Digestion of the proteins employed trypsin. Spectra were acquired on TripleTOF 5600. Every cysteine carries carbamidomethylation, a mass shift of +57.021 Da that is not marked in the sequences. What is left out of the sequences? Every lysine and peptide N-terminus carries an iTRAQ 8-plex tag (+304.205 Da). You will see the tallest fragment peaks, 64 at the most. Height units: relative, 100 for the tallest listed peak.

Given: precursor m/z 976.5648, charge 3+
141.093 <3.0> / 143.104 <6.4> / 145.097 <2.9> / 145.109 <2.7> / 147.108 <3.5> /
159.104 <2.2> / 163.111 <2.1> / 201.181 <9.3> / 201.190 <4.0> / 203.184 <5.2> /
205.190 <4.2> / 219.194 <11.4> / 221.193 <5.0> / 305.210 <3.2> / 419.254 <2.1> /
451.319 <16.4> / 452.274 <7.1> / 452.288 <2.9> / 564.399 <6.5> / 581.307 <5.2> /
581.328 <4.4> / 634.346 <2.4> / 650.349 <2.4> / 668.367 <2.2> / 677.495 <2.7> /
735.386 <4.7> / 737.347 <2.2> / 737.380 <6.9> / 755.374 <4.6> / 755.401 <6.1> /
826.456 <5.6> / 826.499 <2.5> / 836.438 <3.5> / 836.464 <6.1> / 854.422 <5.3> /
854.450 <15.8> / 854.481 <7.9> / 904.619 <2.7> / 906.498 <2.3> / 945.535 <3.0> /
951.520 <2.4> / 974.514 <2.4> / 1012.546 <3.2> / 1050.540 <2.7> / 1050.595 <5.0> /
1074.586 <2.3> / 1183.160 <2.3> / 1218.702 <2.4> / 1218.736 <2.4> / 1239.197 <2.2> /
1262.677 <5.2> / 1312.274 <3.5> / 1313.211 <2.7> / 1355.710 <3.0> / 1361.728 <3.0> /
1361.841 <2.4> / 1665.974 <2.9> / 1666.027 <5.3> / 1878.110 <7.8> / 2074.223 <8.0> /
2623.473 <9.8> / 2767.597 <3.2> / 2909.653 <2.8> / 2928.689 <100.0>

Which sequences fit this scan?
#1 FESSVPVPDVKDDQVLIK (confident)

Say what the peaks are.
m/z 451.319: y1
m/z 564.399: y2
m/z 677.495: y3
m/z 904.619: y5
m/z 1666.027: y9
m/z 1878.110: y11
m/z 2074.223: y13
m/z 452.274: b1
m/z 581.328: b2
m/z 668.367: b3
m/z 755.401: b4
m/z 854.450: b5
m/z 951.520: b6
m/z 1050.595: b7
m/z 1262.677: b9
m/z 1361.728: b10
m/z 1012.546: b13++
m/z 1239.197: b17++
m/z 650.349: b3-H2O
m/z 737.380: b4-H2O
m/z 836.438: b5-H2O
m/z 974.514: PDVKDD internal

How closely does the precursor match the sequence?
The mass error is -2.0 ppm, as the calculated m/z is 976.5667.

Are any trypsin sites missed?
1, C-terminal to K11.